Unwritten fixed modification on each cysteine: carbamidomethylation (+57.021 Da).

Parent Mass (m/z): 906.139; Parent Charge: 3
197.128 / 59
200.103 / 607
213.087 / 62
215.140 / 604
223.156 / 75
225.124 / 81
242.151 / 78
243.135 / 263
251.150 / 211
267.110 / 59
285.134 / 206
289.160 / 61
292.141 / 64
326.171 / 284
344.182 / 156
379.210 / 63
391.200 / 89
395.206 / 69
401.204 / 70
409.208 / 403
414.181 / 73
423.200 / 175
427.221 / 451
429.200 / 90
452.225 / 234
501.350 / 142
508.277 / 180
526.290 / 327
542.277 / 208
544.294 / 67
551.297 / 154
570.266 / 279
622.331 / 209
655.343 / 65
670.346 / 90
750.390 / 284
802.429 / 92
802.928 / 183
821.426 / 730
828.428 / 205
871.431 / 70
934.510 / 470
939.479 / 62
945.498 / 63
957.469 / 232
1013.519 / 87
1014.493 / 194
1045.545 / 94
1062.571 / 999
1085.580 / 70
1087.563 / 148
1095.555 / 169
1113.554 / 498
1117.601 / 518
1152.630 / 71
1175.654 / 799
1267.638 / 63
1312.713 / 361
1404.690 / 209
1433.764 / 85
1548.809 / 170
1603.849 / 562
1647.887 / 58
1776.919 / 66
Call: ELTTVFHEGVPGHHLQIAQAVYNR
Conf.: 0.99
Modifications: none | Backbone bonds with an ion: 19 of 23 | Precursor neutral mass: 2715.395 Da
Peaks accounted for: {"y_2": 289.160, "y_3": 452.225, "y_4": 551.297, "y_5": 622.331, "y_6": 750.390, "y_7": 821.426, "y_8": 934.510, "y_9": 1062.571, "y_10": 1175.654, "y_11": 1312.713, "y_14": 1603.849, "y_14 2+": 802.429, "y_18 2+": 1013.519, "b_2": 243.135, "b_3": 344.182, "b_5": 544.294, "b_7": 828.428, "b_8": 957.469, "b_9": 1014.493, "b_10": 1113.554, "b_12": 1267.638, "b_13": 1404.690, "y_9-NH3": 1045.545, "b_2-H2O": 225.124, "b_3-H2O": 326.171, "b_4-H2O": 427.221, "b_5-H2O": 526.290, "b_10-H2O": 1095.555, "b_17-H2O 2+": 939.479, "a_2": 215.140, "internal VP": 197.128, "internal AQ": 200.103, "internal HL-CO": 223.156, "internal LQ": 242.151, "internal HL": 251.150, "internal HE": 267.110, "internal FH": 285.134, "internal PGH": 292.141, "internal HLQ": 379.210, "internal FHE": 414.181, "internal HEGV": 423.200, "internal PGHH": 429.200, "internal PGHHLQ": 670.346}

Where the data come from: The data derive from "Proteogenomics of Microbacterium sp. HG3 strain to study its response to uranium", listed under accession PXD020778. Biological source: Microbacterium sp. The digesting enzyme was trypsin. MS used: Q Exactive HF.